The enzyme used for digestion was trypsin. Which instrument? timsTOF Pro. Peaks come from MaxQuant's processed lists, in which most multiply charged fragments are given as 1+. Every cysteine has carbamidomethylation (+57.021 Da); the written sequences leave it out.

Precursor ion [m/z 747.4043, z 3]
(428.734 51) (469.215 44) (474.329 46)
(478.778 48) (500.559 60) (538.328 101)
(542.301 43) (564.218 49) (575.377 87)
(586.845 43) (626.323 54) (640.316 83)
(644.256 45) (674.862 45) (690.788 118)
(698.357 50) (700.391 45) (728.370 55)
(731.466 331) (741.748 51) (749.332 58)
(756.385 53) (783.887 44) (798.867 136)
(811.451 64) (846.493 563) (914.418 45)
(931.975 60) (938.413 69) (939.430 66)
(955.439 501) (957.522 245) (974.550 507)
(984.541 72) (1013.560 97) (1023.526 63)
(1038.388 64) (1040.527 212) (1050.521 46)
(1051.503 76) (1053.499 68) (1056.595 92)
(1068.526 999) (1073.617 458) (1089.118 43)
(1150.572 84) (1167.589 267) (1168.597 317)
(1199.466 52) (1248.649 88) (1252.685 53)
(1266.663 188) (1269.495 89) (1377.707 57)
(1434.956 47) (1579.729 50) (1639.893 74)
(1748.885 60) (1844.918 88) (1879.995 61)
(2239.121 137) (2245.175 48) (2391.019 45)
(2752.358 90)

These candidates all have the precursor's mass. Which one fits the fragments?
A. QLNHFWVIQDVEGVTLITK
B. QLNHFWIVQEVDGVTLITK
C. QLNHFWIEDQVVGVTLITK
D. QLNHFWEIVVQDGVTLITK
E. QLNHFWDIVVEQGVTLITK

D.

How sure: 99%
Explained peaks:
469.215,b7-H2O++
474.329,y4
478.778,y9-H2O++
575.377,y5
586.845,y11++
640.316,b5
731.466,y7
783.887,b13++
846.493,y8
931.975,b16-NH3++
938.413,b7-NH3
955.439,b7
957.522,y9-NH3
974.550,y9
1040.527,a8
1050.521,b8-H2O
1051.503,b8-NH3
1068.526,b8
1073.617,y10
1150.572,b9-NH3
1167.589,b9
1168.597,b9 isotope
1248.649,b10-H2O
1266.663,b10
1377.707,b11-NH3
1748.885,b15-H2O